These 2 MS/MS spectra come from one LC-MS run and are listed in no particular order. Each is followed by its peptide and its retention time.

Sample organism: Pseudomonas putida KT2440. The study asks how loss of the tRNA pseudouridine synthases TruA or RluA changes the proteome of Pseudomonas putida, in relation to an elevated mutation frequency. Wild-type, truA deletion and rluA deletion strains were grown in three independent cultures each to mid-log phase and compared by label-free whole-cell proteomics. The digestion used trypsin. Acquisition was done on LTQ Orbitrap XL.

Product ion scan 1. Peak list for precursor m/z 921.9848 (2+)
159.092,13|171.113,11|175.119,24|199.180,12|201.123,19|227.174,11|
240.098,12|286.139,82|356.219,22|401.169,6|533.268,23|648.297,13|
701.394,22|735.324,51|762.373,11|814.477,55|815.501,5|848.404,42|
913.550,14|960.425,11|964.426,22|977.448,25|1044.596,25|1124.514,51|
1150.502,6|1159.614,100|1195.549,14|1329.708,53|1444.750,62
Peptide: GLDIDGLDMVINVELAR
How sure: 99%
Not ruled out: none
Ions assigned: y1 175.119; y6 701.394; y7 814.477; y8 913.550; y9 1044.596; y10 1159.614; y12 1329.708; y13 1444.750; b2 171.113; b3 286.139; internal DIDG 401.169
Eluted at 251.4 min

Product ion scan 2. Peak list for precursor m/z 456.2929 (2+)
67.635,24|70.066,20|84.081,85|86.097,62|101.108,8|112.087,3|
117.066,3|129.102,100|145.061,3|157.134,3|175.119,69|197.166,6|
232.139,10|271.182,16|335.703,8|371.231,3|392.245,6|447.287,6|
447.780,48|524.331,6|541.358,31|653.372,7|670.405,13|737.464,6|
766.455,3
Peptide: KIEPLRR
How sure: 98%
Not ruled out: none
Ions assigned: y1 175.119; y4 541.358; y4^2 271.182; y5 670.405; y5^2 335.703; y6^2 392.245; b3 371.231; b6 737.464; y4-NH3 524.331; y5-NH3 653.372; y6-NH3 766.455; a1 101.108; precursor-H2O^2 447.287; precursor-NH3^2 447.780; immonium P 70.066; immonium K-NH3 84.081; immonium L/I 86.097; immonium R-NH3 112.087
Eluted at 33.8 min